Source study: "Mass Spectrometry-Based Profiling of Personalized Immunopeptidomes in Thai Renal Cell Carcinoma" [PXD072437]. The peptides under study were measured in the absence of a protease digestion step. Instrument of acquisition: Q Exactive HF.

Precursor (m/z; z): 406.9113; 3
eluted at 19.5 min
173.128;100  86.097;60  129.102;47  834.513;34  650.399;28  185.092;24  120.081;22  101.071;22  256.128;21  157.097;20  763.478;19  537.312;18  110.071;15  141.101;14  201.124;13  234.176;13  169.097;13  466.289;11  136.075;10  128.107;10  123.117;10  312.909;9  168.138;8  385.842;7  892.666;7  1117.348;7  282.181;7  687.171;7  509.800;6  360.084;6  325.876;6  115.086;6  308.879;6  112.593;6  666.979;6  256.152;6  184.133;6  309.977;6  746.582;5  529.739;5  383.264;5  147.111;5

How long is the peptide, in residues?
Number of residues: 11.

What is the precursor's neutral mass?
(m/z − 1.00728) × 3 = 1217.712 Da.

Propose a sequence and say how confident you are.
TVSPALISRFK [0.99]

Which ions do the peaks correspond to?
173.128 (a2), 86.097 (Imm-L/I), 129.102 (y1-H2O), 834.513 (y7), 650.399 (y5), 185.092 (int. SP), 120.081 (Imm-F), 256.128 (int. SPA), 157.097 (int. SP-CO), 763.478 (y6), 537.312 (y4), 141.101 (int. PA-CO), 201.124 (b2), 169.097 (int. PA), 466.289 (y8^2), 282.181 (int. PAL), 509.800 (y9^2), 147.111 (y1)

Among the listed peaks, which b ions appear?
b2.

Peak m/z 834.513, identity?
m/z 834.513 is assigned as y7, that is, the last 7 residues (ALISRFK), charge 1+.

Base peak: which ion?
For m/z 173.128, the assignment is a2: the first 2 residues (TV), charge 1+, minus CO.

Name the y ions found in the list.
y1, y4, y5, y6, y7, y8 and y9.